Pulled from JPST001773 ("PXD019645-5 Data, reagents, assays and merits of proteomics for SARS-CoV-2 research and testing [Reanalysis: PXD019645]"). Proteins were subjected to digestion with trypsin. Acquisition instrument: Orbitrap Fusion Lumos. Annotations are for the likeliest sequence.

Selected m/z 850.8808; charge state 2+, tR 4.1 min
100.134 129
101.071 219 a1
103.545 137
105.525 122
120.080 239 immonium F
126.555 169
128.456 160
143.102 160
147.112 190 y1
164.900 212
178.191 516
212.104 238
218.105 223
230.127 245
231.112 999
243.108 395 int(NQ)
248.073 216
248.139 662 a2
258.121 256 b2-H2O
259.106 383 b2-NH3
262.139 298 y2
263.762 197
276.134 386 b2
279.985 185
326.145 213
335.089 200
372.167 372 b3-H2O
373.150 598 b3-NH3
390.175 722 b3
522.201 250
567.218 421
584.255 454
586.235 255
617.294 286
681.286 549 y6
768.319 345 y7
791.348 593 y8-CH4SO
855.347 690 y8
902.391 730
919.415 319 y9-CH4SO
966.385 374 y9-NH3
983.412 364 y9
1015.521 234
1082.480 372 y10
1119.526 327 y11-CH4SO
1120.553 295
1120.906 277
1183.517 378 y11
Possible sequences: {"QFNQTVQSSGNM[Oxidation]TDK": "firm"}
Mods: oxidation on M12 | Theoretical neutral mass: 1699.7472 Da | Intensity explained: 55% | Bond coverage: 10 of 14 | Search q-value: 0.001 | Precursor neutral mass: 1699.747 Da | Stretches of unproven order: Q1-F2, G10-T13